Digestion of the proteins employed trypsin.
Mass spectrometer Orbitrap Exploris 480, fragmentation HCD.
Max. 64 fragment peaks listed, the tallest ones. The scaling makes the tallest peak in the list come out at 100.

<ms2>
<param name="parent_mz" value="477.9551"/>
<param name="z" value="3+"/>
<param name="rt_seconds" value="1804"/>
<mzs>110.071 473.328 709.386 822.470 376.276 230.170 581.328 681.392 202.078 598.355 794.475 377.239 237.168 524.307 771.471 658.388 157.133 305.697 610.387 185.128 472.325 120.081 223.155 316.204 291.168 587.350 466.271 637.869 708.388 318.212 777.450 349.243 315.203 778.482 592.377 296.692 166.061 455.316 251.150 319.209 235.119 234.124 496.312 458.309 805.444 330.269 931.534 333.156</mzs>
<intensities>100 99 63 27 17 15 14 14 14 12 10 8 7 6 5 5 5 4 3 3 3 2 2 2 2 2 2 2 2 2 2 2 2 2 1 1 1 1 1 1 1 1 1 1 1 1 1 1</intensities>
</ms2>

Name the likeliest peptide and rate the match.
1) [TMT6plex]-FFGQLHPK[TMT6plex] (99%)

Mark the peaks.
y1 (376.276), y2 (473.328), y2^2+ (237.168), y3 (610.387), y3^2+ (305.697), b1 (377.239), b2 (524.307), b3 (581.328), b4 (709.386), b5 (822.470), y2-H2O (455.316), y3-H2O (592.377), b5-NH3 (805.444), a1 (349.243), a2 (496.312), a4 (681.392), a5 (794.475), LH-CO internal (223.155), HP internal (235.119), LH internal (251.150), FGQ internal (333.156), imm(H) (110.071), imm(F) (120.081), whole tag (230.170)

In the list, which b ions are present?
b1, b2, b3, b4 and b5.

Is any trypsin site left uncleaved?
No.

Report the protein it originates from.
Amino acid permease (EU348_09560, A0A411DM54, Chryseobacterium indologenes), residues 376 to 383.

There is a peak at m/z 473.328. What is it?
Peak m/z 473.328 -> y2: the last 2 residues (PK), charge 1+.